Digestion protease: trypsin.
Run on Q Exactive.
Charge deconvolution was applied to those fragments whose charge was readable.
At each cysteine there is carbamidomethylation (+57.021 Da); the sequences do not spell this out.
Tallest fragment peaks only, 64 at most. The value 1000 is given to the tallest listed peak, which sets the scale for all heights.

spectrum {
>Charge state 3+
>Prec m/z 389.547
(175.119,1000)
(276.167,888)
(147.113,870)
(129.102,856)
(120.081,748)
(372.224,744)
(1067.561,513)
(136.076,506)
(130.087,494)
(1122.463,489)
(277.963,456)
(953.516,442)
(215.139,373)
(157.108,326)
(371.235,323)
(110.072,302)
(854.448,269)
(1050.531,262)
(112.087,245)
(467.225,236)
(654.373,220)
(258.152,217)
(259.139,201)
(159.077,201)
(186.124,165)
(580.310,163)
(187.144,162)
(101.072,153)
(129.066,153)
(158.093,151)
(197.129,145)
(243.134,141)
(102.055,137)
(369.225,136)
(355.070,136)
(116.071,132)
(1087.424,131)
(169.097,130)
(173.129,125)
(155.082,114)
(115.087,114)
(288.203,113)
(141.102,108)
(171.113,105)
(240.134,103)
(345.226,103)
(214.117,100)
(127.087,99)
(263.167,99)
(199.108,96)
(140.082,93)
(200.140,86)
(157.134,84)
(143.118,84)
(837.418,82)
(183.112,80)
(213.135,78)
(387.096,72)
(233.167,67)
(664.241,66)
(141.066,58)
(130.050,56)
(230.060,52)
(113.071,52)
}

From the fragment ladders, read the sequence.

From precursor m/z 389.547 and charge 3+, the neutral mass comes to 1165.619 Da.

Reading from the C-terminal end, the y series starts at water plus a proton (19.018):
y1 175.119: +156.101 = R
y3 369.225: +194.106 = maybe P + P
y5 654.373: +285.148 = a mass that would fit E + R, or V + W
y7 854.448: +200.075 = a mass that would fit A + E
y8 953.516: +99.068 = V
y9 1067.561: +114.045 = N
From the end of the y ladder to the whole peptide (MH+): 99.07 = V

Reading, N- to C-terminus: VNV<200.075><285.148><194.106>R (unresolved stretches are given as masses).

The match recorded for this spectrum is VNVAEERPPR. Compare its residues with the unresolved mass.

- AE: calculated 200.080, observed 200.075
- ER: calculated 285.144, observed 285.148
- PP: calculated 194.106, observed 194.106
Peptide mass: 1165.620 Da (calculated).

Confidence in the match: 0.99
Explained peaks:
102.055: imm(E)
112.087: imm(R-NH3)
157.108: y1-H2O
158.093: y1-NH3
175.119: y1
186.124: a2
214.117: b2
263.167: y4 2+
369.225: y3
654.373: y5
837.418: y7-NH3
854.448: y7
953.516: y8
1050.531: y9-NH3
1067.561: y9